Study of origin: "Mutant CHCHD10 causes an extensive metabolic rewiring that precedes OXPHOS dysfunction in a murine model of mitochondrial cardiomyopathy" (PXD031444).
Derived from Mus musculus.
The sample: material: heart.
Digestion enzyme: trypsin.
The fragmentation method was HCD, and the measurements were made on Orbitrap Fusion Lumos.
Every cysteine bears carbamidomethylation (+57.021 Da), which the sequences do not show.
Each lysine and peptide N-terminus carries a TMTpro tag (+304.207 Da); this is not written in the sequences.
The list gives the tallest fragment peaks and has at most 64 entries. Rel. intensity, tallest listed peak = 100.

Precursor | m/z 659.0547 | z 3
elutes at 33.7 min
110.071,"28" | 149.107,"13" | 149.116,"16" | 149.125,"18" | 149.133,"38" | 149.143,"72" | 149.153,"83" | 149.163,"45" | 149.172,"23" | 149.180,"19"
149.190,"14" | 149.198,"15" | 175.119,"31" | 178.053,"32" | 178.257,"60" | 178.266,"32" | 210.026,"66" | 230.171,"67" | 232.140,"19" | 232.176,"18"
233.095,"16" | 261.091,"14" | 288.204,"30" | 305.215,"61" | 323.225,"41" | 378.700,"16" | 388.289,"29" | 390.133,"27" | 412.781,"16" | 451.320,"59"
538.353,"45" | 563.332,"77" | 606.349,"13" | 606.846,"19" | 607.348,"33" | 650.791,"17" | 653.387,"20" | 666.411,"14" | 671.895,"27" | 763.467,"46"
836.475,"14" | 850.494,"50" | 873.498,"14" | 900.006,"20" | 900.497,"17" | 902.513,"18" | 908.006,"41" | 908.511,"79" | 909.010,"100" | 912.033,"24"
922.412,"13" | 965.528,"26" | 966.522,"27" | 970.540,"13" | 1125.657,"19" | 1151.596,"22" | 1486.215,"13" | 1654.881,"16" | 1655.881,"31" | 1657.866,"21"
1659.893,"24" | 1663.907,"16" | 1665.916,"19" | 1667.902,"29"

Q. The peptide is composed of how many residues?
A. A total of 9 residues.

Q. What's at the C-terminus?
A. K, lysine.

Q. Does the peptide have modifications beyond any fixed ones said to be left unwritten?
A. No.

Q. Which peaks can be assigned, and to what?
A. 563.332 [b4^2+] | 305.215 [cleaved tag] | 451.320 [y1] | 850.494 [y5] | 763.467 [y4] | 538.353 [y2] | 965.528 [y6] | 1151.596 [y7] | 653.387 [precursor-17^3+] | 1125.657 [b4] | 606.846 [b5^2+] | 412.781 [b2^2+] | 666.411 [y3]

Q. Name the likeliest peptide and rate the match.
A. SKWDSPQSK [0.99]

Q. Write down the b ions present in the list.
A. b2, b4 and b5.

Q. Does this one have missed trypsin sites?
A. 1 in total, after K2.

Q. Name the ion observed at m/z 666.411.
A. Ion y3 is the peak at m/z 666.411: the last 3 residues (QSK), charge 1+.